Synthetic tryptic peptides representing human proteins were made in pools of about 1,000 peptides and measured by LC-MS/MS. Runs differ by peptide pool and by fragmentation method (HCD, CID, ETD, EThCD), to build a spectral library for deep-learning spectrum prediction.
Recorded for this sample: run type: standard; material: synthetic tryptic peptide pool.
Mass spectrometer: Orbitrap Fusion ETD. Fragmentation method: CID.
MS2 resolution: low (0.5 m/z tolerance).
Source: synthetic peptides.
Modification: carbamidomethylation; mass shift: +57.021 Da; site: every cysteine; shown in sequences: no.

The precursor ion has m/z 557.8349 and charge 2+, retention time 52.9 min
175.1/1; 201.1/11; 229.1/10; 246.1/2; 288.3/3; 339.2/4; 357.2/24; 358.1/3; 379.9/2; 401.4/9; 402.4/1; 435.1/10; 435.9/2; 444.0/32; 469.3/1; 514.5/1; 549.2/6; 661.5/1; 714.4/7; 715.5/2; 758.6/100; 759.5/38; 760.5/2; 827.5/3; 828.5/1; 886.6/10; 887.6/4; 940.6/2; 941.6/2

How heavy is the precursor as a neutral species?
That works out to 1113.655 Da: (m/z − 1.00728) × 2.

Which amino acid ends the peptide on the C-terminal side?
Arginine, written R.

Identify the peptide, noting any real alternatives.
{"DLQPFILLR": "confident"}

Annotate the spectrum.
175.1: y1 | 201.1: a2 | 229.1: b2 | 288.3: y2 | 339.2: b3-H2O | 357.2: b3 | 358.1: b3 13C | 401.4: y3 | 402.4: y3 13C | 444.0: y7++ | 714.4: b6 | 715.5: b6 13C | 758.6: y6 | 759.5: y6 13C | 827.5: b7 | 828.5: b7 13C | 886.6: y7 | 887.6: y7 13C | 940.6: b8 | 941.6: b8 13C

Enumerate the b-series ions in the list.
b2, b3, b6, b7 and b8.

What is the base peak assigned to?
m/z 758.6 is assigned as y6, that is, the last 6 residues (PFILLR), charge 1+.